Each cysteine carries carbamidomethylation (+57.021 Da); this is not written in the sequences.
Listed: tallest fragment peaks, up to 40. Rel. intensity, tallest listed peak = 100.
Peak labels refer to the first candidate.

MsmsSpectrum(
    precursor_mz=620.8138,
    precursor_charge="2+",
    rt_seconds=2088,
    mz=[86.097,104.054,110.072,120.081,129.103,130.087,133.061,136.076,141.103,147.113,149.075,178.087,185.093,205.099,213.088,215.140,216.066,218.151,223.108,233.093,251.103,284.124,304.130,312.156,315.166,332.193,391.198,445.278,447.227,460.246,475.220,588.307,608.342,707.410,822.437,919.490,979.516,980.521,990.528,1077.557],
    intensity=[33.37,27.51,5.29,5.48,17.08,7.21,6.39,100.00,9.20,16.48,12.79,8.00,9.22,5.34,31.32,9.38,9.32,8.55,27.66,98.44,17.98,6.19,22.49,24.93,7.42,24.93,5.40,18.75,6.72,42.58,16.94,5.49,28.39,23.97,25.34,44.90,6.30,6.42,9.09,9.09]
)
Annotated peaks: 147.113: y1+ | 218.151: y2+ | 332.193: y3+ | 445.278: y4+ | 608.342: y5+ | 707.410: y6+ | 822.437: y7+ | 919.490: y8+ | 460.246: y8++ | 990.528: y9+ | 1077.557: y10+ | 251.103: b2+ | 129.103: y1-H2O+ | 130.087: y1-NH3+ | 315.166: y3-NH3+ | 233.093: b2-H2O+ | 304.130: b3-H2O+ | 223.108: a2+ | 185.093: int. PD-CO | 213.088: int. PD | 284.124: int. APD | 312.156: int. PDV | 391.198: int. YIN | 475.220: int. PDVY | 588.307: int. PDVYI | 86.097: imm L/I | 136.076: imm Y
Top candidate: YSAPDVYINAK [high, 99%]
PTMs: none; Chemical formula: C57H85N13O18; Monoisotopic mass: 1239.6136 Da; Precursor error: -0.4 ppm; Matched intensity: 85%; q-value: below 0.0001; Source protein: ChrR-like cupin domain-containing protein (FUG_LOCUS469537, A0A2H3HF73); Neutral mass: 1239.613 Da

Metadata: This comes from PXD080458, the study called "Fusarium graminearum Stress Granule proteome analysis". Source organism: Fusarium graminearum. Sample details: extract: stress granule-enriched fraction. The protease here was trypsin. What were the spectra measured on? Q Exactive.